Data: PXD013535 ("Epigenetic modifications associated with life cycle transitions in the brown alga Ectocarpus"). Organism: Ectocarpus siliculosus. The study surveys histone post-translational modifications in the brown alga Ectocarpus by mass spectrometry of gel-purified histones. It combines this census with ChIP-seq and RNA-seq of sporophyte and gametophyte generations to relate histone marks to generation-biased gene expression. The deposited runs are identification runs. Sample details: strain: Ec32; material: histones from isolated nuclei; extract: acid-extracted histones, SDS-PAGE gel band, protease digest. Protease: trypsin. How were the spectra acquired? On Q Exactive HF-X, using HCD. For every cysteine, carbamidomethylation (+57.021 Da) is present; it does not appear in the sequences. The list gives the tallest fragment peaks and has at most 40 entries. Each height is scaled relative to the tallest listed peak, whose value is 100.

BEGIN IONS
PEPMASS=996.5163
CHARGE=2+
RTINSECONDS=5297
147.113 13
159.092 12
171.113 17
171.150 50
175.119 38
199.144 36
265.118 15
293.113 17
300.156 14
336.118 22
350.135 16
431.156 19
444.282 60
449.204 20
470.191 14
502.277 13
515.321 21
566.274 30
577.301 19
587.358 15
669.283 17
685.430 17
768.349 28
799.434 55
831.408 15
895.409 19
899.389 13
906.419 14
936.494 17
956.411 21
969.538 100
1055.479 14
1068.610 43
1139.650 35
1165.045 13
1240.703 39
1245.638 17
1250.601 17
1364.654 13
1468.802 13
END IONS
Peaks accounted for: 175.119 y1; 587.358 y5; 799.434 y7; 906.419 b9-H2O; 969.538 y9; 1068.610 y10; 1139.650 y11; 1240.703 y12; 1468.802 y14
Peptide call: TSSTFDLTAVGLPDAELVR
Assignment confidence: 90%
PTMs: none | Formula: C87H142N22O31 | Precursor error: -1.5 ppm | Intensity explained: 36% | Cleavages seen: 8 of 18 | Species: Ectocarpus siliculosus